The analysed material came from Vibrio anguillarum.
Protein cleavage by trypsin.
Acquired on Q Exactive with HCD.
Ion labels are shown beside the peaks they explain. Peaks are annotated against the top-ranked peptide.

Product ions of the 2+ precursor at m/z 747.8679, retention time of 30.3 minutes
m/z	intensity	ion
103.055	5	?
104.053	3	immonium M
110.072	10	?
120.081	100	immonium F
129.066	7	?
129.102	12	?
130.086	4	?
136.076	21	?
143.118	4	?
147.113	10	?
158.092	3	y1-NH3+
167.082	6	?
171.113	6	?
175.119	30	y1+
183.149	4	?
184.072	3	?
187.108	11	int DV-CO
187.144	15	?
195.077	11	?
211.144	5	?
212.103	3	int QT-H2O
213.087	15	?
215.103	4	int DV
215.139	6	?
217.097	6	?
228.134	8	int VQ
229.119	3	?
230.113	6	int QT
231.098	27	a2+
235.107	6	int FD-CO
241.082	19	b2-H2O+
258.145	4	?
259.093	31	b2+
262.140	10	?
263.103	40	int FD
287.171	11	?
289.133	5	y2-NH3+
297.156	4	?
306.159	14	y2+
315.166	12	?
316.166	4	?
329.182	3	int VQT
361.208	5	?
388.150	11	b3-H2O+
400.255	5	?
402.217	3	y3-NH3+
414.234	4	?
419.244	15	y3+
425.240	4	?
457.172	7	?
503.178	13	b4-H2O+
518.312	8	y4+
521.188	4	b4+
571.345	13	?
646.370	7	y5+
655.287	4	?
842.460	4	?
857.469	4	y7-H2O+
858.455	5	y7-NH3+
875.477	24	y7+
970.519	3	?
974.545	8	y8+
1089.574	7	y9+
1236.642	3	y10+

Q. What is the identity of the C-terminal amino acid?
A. Arginine, i.e. R.

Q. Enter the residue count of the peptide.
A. The peptide is 12 residues long.

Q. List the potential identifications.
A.
1. EEFDVQTQVLMR	secure

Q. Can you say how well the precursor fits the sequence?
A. The computed m/z is 747.8665; the error is therefore +1.9 ppm.

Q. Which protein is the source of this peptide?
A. Ubiquinone biosynthesis accessory factor UbiK (ubiK, A0ABD4QW69), residues 50 to 61.

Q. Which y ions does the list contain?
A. y1, y2, y3, y4, y5, y7, y8, y9 and y10.